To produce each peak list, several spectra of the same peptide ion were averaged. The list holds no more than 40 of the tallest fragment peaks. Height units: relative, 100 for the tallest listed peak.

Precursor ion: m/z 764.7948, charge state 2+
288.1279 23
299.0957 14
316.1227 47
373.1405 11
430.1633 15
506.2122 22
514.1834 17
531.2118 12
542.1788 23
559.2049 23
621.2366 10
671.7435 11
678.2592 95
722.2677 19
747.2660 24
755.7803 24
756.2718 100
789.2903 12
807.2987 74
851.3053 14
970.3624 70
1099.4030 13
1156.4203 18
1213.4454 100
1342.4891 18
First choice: WEGGEYEGDDESR (0.99)
Molecular formula: C63H85N17O28
Calculated monoisotopic mass: 1527.5750 Da
Share of listed intensity explained: 90%
Backbone bonds with an ion: 9 of 12
Order not shown by the fragments: D10-R13
What each peak is: [(506.2122, "y4"), (621.2366, "y5"), (678.2592, "y6"), (807.2987, "y7"), (970.3624, "y8"), (1099.4030, "y9"), (1156.4203, "y10"), (1213.4454, "y11"), (1342.4891, "y12"), (671.7435, "y12 2+"), (316.1227, "b2"), (373.1405, "b3"), (430.1633, "b4"), (559.2049, "b5"), (722.2677, "b6"), (851.3053, "b7"), (789.2903, "y7-H2O"), (288.1279, "a2"), (531.2118, "a5"), (755.7803, "precursor-H2O 2+"), (756.2718, "precursor-NH3 2+")]

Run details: Taxon: Zea mays. Precursor fragmentation: CID.